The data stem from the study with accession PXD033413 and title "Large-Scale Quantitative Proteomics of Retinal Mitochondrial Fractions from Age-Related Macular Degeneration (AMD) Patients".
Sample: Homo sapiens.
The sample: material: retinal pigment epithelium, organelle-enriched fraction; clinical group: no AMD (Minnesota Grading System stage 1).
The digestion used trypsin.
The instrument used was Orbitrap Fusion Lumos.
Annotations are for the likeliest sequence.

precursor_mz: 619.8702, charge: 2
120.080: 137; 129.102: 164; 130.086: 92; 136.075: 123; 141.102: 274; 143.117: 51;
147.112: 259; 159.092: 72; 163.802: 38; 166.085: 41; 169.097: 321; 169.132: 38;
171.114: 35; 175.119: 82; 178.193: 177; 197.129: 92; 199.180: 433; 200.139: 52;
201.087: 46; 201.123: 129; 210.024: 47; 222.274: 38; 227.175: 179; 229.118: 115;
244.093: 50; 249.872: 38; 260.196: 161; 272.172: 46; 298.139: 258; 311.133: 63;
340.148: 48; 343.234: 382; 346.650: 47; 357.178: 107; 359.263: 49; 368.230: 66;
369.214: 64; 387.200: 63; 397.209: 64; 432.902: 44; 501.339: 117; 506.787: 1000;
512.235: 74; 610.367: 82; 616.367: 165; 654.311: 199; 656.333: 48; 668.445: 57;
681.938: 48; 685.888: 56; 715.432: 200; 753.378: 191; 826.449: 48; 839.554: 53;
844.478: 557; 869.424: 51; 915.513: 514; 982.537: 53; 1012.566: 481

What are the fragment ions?
y1 +K at 147.112 | y2 +I at 260.196 | y3 +V at 359.263 | y5 +AA at 501.339 | y6 +D at 616.367 | y7 +V at 715.432 | y8 +E at 844.478 | y9 +A at 915.513 | y10 +P at 1012.566 | y10++ at 506.787 | b2 +LL at 227.175 | y1-H2O at 129.102 | y1-NH3 at 130.086 | a2 at 199.180 | int. PA-CO at 141.102 | int. AV-CO at 143.117 | int. PA at 169.097 | int. AV at 171.114 | int. AE at 201.087 | int. EV-CO at 201.123 | int. EV at 229.118 | int. PAE at 298.139 | int. VDAA at 357.178 | int. PAEV at 397.209 | int. PAEVD at 512.235

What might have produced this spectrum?
LLPAEVDAAVIK
Reliability: near certain, 99%
Not ruled out: none

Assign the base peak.
The ion at m/z 506.787 is y10++, corresponding to the last 10 residues (PAEVDAAVIK), charge 2+.

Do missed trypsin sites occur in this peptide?
Missed cleavages: none.